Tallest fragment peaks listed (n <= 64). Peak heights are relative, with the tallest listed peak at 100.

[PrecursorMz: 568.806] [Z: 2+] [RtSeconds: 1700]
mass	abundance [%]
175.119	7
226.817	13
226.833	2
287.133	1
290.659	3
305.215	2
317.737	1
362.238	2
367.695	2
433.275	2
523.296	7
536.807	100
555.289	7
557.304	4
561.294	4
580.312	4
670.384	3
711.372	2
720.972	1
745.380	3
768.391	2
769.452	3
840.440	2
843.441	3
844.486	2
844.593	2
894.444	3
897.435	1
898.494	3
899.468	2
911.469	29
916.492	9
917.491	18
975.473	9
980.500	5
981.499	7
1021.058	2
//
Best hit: [+304.2071]-GAM[+15.9949]PGVER
P(correct): 0.90
Chemical formula: C41[13C]7H82N12[15N]2O15S
Monoisotopic mass: 1135.5980 Da
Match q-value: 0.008
From protein: Nitrogen assimilation regulatory protein NtrX (ntrX, Q6MIW1)
Position in protein: 219-226
Protein's organism: Bdellovibrio bacteriovorus
Precursor neutral mass: 1135.597 Da
Order not shown by the fragments: P4-E7
Fragment annotation:
- 175.119: y1
- 557.304: y5
- 362.238: b1
- 433.275: b2
- 580.312: b3
- 287.133: y2-NH3
- 670.384: b5-CH4SO
- 769.452: b6-CH4SO
- 898.494: b7-CH4SO
- 536.807: p-CH4SO 2+
- 305.215: tag ion

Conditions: The material is from Bdellovibrio bacteriovorus HD100. The sample: strain: HD100 and K-12 MG1655; material: cell pellet; genotype: wild type; medium: Ca/HEPES buffer. Digestion of the proteins employed trypsin. The data come from Orbitrap Fusion Lumos.